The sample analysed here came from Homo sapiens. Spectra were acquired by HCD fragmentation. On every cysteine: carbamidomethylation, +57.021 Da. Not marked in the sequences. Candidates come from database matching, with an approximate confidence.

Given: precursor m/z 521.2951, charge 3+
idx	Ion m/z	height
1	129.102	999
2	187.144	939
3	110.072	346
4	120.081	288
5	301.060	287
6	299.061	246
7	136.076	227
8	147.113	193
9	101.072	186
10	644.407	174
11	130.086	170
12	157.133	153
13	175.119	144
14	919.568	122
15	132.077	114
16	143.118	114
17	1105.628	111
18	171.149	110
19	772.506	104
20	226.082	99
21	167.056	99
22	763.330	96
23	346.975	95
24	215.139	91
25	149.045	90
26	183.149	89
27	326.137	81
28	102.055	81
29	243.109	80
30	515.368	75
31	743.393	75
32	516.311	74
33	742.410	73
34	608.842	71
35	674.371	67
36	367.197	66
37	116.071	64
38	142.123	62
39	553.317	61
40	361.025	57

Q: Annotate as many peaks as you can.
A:
147.113 → y1 +K
515.368 → y4 +LVR
644.407 → y5 +E
772.506 → y6 +K
919.568 → y7 +F
1105.628 → y9 +GE
553.317 → y9^2
674.371 → y11^2 +NQ
215.139 → b2 +TL
129.102 → y1-H2O
130.086 → y1-NH3
608.842 → y10-NH3^2
187.144 → a2
101.072 → immonium Q
102.055 → immonium E
120.081 → immonium F

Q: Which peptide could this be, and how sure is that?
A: TLNQGEFKELVRK - 99%